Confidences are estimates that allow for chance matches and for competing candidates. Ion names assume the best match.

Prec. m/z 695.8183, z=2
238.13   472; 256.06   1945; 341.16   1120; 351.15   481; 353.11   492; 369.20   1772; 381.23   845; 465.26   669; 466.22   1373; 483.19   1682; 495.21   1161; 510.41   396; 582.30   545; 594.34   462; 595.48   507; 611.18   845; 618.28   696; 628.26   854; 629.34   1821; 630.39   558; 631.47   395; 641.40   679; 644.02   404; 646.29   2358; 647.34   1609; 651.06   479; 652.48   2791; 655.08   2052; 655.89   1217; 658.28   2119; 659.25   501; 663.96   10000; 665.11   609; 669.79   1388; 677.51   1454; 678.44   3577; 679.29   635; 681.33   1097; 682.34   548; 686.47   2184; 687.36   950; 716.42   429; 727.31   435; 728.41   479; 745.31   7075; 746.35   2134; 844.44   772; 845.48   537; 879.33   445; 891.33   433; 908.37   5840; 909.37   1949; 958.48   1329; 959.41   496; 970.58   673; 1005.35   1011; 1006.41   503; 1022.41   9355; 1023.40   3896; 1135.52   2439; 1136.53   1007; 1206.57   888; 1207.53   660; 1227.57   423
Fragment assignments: 381.23 [y3] | 495.21 [y4] | 658.28 [y5] | 745.31 [y6] | 908.37 [y7] | 1022.41 [y8] | 1135.52 [y9] | 1206.57 [y10] | 652.48 [y11^2+] | 256.06 [b3] | 369.20 [b4] | 483.19 [b5] | 646.29 [b6] | 727.31 [y6-H2O] | 891.33 [y7-NH3] | 1005.35 [y8-NH3] | 238.13 [b3-H2O] | 351.15 [b4-H2O] | 465.26 [b5-H2O] | 466.22 [b5-NH3] | 628.26 [b6-H2O] | 629.34 [b6-NH3] | 716.42 [b7-NH3] | 879.33 [b8-NH3] | 1227.57 [b11-NH3] | 341.16 [a4] | 618.28 [a6] | 630.39 [b6-NH3 isotope] | 659.25 [y5 isotope] | 746.35 [y6 isotope] | 909.37 [y7 isotope] | 1006.41 [y8-NH3 isotope] | 1023.40 [y8 isotope] | 1136.53 [y9 isotope] | 1207.53 [y10 isotope]
Putative IDs:
  SPALNYSYNSM(ox)K (confidence 99%)
Cleavages seen: 9 of 11
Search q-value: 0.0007
Neutral mass: 1389.622 Da

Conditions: Protease: trypsin. The spectra come from LTQ Orbitrap Velos, and fragmentation was by CID. Fragment m/z values are accurate only to about 0.5.